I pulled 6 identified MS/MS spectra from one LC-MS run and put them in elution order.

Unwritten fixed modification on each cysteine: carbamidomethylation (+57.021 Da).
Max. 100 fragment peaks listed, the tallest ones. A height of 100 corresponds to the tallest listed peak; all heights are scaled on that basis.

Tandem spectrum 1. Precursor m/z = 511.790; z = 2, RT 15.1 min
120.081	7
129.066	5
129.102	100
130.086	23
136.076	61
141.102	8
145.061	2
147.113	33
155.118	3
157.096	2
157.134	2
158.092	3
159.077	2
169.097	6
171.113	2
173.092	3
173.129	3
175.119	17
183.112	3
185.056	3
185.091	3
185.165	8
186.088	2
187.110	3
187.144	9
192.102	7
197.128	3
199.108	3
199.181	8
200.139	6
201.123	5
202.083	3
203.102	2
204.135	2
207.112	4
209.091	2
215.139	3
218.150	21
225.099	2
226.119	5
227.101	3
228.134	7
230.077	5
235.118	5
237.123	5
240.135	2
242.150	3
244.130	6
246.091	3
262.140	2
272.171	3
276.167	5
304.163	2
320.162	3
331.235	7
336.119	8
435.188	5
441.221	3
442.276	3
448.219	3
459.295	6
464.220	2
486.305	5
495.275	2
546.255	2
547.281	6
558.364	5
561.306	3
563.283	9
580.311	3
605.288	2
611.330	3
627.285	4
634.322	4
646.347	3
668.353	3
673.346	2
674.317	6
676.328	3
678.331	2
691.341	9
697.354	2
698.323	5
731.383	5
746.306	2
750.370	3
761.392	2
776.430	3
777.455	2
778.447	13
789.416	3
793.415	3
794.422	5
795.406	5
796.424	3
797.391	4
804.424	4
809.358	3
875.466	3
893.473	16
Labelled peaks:
- 147.113: y1 +K
- 218.150: y2 +A
- 331.235: y3 +I
- 459.295: y4 +Q
- 558.364: y5 +V
- 778.447: y7 +GY
- 893.473: y8 +D
- 244.130: b2 +KD
- 464.220: b4 +GY
- 563.283: b5 +V
- 691.341: b6 +Q
- 804.424: b7 +I
- 875.466: b8 +A
- 129.102: y1-18
- 130.086: y1-17
- 200.139: y2-18
- 201.123: y2-17
- 226.119: b2-18
- 227.101: b2-17
- 546.255: b5-17
- 674.317: b6-17
- 776.430: a7
- 320.162: internal GYV
- 336.119: internal DGY
- 435.188: internal DGYV
- 448.219: internal GYVQ
- 136.076: immonium Y
Top candidate: KDGYVQIAK at M+1
Reliability: 0.99
Formula: C46H76N12O14
Bonds covered: 7 of 8
Residues the ladder does not order: G3-Y4

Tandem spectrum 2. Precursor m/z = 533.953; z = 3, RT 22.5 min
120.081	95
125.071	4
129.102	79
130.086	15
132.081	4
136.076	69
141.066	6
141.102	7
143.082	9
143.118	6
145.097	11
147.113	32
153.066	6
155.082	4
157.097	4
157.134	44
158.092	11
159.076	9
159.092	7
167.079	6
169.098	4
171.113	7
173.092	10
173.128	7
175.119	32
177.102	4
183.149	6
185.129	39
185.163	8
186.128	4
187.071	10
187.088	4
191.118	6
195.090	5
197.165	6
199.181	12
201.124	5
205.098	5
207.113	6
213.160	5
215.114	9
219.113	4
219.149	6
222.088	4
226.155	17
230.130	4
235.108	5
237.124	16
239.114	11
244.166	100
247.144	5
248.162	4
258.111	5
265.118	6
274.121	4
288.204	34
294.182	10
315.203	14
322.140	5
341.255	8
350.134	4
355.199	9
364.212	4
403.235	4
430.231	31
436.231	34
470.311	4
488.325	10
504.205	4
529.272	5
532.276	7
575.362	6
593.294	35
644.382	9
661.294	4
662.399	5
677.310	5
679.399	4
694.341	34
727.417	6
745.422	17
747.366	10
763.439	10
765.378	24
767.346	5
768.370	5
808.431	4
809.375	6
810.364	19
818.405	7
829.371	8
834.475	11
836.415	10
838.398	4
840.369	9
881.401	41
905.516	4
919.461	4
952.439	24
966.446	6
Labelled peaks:
- 147.113: y1 +K
- 244.166: y2 +P
- 430.231: y4 +GE
- 593.294: y5 +Y
- 694.341: y6 +T
- 765.378: y7 +A
- 836.415: y8 +A
- 341.255: b3 +KIV
- 488.325: b4 +F
- 575.362: b5 +S
- 763.439: b7 +ST
- 834.475: b8 +A
- 905.516: b9 +A
- 129.102: y1-18
- 130.086: y1-17
- 226.155: y2-18
- 355.199: y3-18
- 677.310: y6-17
- 747.366: y7-18
- 818.405: y8-18
- 919.461: y9-18
- 470.311: b4-18
- 644.382: b6-18
- 745.422: b7-18
- 143.082: internal AA
- 145.097: internal TA-28
- 155.082: internal TA-18
- 159.076: internal GE-28
- 173.092: internal TA
- 187.071: internal GE
- 207.113: internal FS-28
- 213.160: internal IV
- 219.149: internal VF-28
- 235.108: internal FS
- 237.124: internal TY-28
- 247.144: internal VF
- 265.118: internal TY
- 322.140: internal FSS
- 350.134: internal YGE
- 120.081: immonium F
- 136.076: immonium Y
Top candidate: KIVFSSTAATYGEPK at M+1
Reliability: 0.99
Formula: C73H115N17O23
Bonds covered: 10 of 14
Residues the ladder does not order: K1-V3, S6-T7, G12-E13

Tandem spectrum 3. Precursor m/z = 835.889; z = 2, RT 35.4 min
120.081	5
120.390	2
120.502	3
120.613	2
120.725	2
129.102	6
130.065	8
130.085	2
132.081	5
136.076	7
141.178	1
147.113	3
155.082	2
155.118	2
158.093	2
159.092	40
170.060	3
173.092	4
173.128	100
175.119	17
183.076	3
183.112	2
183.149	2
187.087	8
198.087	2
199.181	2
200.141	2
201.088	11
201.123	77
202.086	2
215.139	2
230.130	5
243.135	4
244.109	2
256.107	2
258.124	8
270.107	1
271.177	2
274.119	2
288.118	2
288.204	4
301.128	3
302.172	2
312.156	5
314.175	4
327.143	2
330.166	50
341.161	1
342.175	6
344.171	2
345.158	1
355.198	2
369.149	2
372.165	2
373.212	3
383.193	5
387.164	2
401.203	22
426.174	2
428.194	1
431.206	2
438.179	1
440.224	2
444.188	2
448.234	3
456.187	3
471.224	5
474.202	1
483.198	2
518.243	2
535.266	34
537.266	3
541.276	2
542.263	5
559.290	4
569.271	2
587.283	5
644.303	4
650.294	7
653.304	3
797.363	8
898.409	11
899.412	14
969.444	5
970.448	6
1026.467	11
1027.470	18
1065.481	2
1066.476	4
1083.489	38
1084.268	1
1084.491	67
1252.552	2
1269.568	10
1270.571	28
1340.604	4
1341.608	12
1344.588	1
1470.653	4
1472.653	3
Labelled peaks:
- 175.119: y1 +R
- 288.204: y2 +L
- 448.234: y3 +C
- 535.266: y4 +S
- 650.294: y5 +D
- 797.363: y6 +F
- 898.409: y7 +T
- 969.444: y8 +A
- 1026.467: y9 +G
- 1083.489: y10 +G
- 1269.568: y11 +W
- 1340.604: y12 +A
- 201.123: b2 +SL
- 330.166: b3 +E
- 401.203: b4 +A
- 587.283: b5 +W
- 644.303: b6 +G
- 158.093: y1-17
- 271.177: y2-17
- 431.206: y3-17
- 518.243: y4-17
- 1065.481: y10-18
- 1252.552: y11-17
- 183.112: b2-18
- 312.156: b3-18
- 383.193: b4-18
- 569.271: b5-18
- 173.128: a2
- 302.172: a3
- 559.290: a5
- 155.082: internal AT-18
- 173.092: internal AT
- 183.076: internal EA-18
- 201.088: internal EA
- 215.139: internal LE-28
- 230.130: internal AW-28
- 243.135: internal LE
- 244.109: internal WG
- 258.124: internal AW
- 274.119: internal CL
- 301.128: internal WGG
- 372.165: internal AWGG
- 387.164: internal EAW
- 444.188: internal EAWG
- 120.081: immonium F
- 159.092: immonium W
- 899.412: y7 13C
- 970.448: y8 13C
- 1027.470: y9 13C
- 1066.476: y10-18 13C
- 1084.491: y10 13C
- 1270.571: y11 13C
- 1341.608: y12 13C
Top candidate: SLEAWGGATFDSCLR at M+1
Reliability: 0.99
Formula: C72H108N20O24S
Bonds covered: 13 of 14
Residues the ladder does not order: S1-L2

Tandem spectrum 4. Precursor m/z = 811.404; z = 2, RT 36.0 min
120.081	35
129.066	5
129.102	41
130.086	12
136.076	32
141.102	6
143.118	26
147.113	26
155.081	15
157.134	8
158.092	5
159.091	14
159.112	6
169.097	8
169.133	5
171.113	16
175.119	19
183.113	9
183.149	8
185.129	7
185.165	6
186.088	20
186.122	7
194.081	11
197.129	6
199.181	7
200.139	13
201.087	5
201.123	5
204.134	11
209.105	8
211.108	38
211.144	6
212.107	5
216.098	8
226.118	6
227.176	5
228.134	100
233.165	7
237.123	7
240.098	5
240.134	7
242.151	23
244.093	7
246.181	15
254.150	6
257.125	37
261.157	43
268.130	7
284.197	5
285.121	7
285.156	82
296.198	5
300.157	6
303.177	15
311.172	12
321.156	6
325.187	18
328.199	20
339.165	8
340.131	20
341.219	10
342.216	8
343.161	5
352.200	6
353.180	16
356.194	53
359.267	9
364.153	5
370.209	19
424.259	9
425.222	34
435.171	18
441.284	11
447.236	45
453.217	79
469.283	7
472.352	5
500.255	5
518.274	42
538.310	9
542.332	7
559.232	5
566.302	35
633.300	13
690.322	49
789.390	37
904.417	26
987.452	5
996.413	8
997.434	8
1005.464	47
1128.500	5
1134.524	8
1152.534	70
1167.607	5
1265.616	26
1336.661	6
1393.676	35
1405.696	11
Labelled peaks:
- 147.113: y1 +K
- 204.134: y2 +G
- 261.157: y3 +G
- 447.236: y4 +W
- 518.274: y5 +A
- 633.300: y6 +D
- 690.322: y7 +G
- 789.390: y8 +V
- 904.417: y9 +D
- 1005.464: y10 +T
- 1152.534: y11 +F
- 1265.616: y12 +I
- 1336.661: y13 +A
- 1393.676: y14 +G
- 228.134: b2 +VQ
- 285.156: b3 +G
- 356.194: b4 +A
- 129.102: y1-18
- 130.086: y1-17
- 987.452: y10-18
- 1134.524: y11-18
- 211.108: b2-17
- 268.130: b3-17
- 339.165: b4-17
- 200.139: a2
- 328.199: a4
- 129.066: internal GA
- 157.134: internal AI-28
- 158.092: internal QG-28
- 185.129: internal AI
- 186.088: internal QG
- 242.151: internal GAI
- 244.093: internal GDA
- 257.125: internal QGA
- 343.161: internal VGDA
- 364.153: internal FTD
- 370.209: internal QGAI
- 120.081: immonium F
- 159.091: immonium W
Top candidate: VQGAIFTDVGDAWGGK at M+1
Reliability: 0.95
Formula: C73H109N19O23
Bonds covered: 14 of 15
Residues the ladder does not order: V1-Q2

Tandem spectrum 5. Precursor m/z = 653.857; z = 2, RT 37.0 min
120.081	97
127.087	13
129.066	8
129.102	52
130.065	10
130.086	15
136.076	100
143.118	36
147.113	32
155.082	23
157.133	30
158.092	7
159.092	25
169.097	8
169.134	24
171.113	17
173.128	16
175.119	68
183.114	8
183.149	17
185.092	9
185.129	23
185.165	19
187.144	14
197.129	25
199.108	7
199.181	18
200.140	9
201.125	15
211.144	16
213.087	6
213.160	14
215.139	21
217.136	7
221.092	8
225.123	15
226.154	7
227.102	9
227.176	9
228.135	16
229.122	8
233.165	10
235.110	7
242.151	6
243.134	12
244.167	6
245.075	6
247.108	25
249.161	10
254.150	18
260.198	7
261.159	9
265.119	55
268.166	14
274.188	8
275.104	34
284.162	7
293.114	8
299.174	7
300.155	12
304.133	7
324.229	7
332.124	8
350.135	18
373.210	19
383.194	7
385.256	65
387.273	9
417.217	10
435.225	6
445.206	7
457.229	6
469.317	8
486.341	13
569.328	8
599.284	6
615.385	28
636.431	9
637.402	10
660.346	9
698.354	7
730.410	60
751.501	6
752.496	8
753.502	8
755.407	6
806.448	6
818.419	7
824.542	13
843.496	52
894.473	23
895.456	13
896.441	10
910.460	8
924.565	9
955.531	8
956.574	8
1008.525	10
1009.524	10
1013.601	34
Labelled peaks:
- 175.119: y1 +R
- 274.188: y2 +V
- 387.273: y3 +I
- 486.341: y4 +V
- 615.385: y5 +E
- 730.410: y6 +D
- 843.496: y7 +I
- 956.574: y8 +L
- 1013.601: y9 +G
- 293.114: b2 +EY
- 350.135: b3 +G
- 158.092: y1-17
- 469.317: y4-17
- 275.104: b2-18
- 332.124: b3-18
- 445.206: b4-18
- 265.119: a2
- 457.229: internal IDEV
- 136.076: immonium Y
Top candidate: EYGLIDEVIVR at M+1
Reliability: 0.99
Formula: C59H96N14O19
Bonds covered: 9 of 10
Residues the ladder does not order: E1-Y2

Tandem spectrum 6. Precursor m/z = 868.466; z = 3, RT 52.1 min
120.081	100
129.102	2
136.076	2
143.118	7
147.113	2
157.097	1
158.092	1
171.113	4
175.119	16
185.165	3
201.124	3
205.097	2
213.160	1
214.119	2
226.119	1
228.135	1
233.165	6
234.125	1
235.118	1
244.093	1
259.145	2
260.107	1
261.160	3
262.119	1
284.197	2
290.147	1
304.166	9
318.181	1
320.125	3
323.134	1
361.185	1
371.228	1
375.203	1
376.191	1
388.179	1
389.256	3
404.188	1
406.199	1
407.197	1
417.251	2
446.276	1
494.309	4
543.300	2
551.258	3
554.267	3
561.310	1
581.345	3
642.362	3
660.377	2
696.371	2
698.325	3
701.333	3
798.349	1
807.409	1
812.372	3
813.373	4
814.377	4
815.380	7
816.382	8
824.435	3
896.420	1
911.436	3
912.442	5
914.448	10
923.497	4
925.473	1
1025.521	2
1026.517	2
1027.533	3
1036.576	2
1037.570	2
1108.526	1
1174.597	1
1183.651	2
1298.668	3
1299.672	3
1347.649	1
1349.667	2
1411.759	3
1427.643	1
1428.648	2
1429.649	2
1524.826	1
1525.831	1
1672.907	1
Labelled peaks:
- 147.113: y1 +K
- 494.309: y4 +PHI
- 581.345: y5 +S
- 696.371: y6 +D
- 824.435: y7 +Q
- 923.497: y8 +V
- 1036.576: y9 +I
- 1183.651: y10 +F
- 1298.668: y11 +D
- 1411.759: y12 +L
- 1524.826: y13 +L
- 171.113: b2 +GL
- 284.197: b3 +I
- 371.228: b4 +S
- 129.102: y1-18
- 807.409: y7-17
- 143.118: a2
- 157.097: internal VG
- 185.165: internal IV-28
- 201.124: internal IS
- 213.160: internal IV
- 214.119: internal NV
- 228.135: internal VQ
- 233.165: internal FL-28
- 235.118: internal PH
- 244.093: internal QD
- 260.107: internal GMA
- 261.160: internal FL
- 120.081: immonium F
- 1037.570: y9 13C
- 1299.672: y11 13C
- 1525.831: y13 13C
Top candidate: GLISSNVGMAFLLDFIVQDSPHIK at M+2
Reliability: 0.98
Formula: C119H189N29O34S
Bonds covered: 14 of 23
Residues the ladder does not order: G1-L2, S5-F11, P21-I23

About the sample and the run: Proteins were digested with trypsin. The instrument was Q Exactive HF, and the fragmentation method was HCD.